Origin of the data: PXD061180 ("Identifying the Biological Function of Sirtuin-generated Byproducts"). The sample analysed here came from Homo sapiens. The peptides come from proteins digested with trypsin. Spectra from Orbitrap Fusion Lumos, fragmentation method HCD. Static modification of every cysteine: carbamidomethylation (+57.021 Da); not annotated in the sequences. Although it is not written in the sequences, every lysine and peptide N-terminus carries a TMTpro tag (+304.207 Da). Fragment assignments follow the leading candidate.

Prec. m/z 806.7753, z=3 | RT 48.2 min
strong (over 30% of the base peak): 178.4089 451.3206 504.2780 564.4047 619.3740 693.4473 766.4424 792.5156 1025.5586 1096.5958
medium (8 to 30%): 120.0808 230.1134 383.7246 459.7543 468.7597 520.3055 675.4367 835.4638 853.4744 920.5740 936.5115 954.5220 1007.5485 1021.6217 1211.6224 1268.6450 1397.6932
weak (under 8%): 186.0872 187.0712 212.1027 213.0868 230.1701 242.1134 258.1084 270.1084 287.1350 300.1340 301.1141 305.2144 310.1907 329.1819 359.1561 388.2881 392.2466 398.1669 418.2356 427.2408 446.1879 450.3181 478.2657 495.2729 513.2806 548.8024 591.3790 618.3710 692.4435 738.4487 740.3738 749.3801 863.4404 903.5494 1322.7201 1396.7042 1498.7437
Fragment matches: imm. F = 120.0808, int. GQ = 186.0872, int. AD = 187.0712, int. QT-H2O = 212.1027, int. QT = 230.1134, int. AAD = 258.1084, int. GQT = 287.1350, int. DGQ = 301.1141, cleaved tag = 305.2144, int. TQV = 329.1819, int. TAAD = 359.1561, b1 = 392.2466, y1 = 451.3206, b2 = 520.3055, y2 = 564.4047, a3 = 591.3790, b3 = 619.3740, y3-H2O = 675.4367, y3 = 693.4473, a4 = 738.4487, b4 = 766.4424, y4 = 792.5156, b5-H2O = 835.4638, b5 = 853.4744, y5-NH3 = 903.5494, y5 = 920.5740, b6-H2O = 936.5115, b6 = 954.5220, b7-H2O = 1007.5485, y6 = 1021.6217, b7 = 1025.5586, b8 = 1096.5958, b9 = 1211.6224, b10 = 1268.6450, b11 = 1396.7042
Putative IDs:
* SQVFSTAADGQTQVEIK with an M+1 precursor (70%)
* SQVFSTAADGQ[Deamidated]TQVEIK (20%)
From protein: Stress-70 protein, mitochondrial (HSPA9, P38646)
Species: Homo sapiens
Precursor neutral mass: 2417.304 Da (M+1 peak)